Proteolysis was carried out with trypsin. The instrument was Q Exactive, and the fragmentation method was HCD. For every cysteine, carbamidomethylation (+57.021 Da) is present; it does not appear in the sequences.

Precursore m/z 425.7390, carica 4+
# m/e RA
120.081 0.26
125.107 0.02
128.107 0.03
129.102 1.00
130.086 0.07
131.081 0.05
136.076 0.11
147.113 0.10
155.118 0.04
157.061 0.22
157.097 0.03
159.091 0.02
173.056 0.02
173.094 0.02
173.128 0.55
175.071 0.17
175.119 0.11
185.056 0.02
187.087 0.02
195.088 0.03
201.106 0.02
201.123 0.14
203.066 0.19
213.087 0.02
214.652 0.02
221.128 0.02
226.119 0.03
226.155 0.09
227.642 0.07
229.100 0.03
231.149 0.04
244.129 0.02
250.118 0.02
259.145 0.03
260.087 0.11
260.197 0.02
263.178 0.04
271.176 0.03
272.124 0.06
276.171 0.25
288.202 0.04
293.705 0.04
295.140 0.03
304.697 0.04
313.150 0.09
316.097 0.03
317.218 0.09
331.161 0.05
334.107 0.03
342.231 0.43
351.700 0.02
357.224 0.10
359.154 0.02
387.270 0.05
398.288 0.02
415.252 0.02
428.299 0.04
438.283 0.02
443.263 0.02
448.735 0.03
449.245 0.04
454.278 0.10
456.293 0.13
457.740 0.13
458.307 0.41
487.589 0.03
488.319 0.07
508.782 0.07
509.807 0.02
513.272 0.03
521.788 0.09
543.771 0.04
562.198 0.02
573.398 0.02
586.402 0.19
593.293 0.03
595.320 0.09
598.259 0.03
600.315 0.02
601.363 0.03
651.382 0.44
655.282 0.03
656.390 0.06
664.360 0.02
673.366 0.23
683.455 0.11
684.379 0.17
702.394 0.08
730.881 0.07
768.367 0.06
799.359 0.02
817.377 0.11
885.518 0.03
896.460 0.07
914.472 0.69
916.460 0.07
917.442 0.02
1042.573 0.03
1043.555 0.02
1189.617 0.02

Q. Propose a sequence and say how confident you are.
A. TVRVPMMSDPKAVLR
Reliability: 99%

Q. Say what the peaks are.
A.
m/z 173.128: a2
m/z 342.231: y6++
m/z 458.307: y4
m/z 586.402: y5
m/z 684.379: b6
m/z 201.123: b2
m/z 456.293: b4
m/z 683.455: y6
m/z 175.119: y1
m/z 357.224: b3
m/z 508.782: y9++
m/z 656.390: a6
m/z 387.270: y3
m/z 428.299: a4
m/z 293.705: y5++
m/z 288.202: y2
m/z 271.176: y2-NH3
m/z 885.518: y8
m/z 316.097: int. MSD-H2O
m/z 334.107: int. MSD
m/z 562.198: int. PMMSD
m/z 443.263: y8++
m/z 438.283: b4-H2O

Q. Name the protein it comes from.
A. Pigment epithelium-derived factor (SERPINF1, P36955), residues 238 to 252.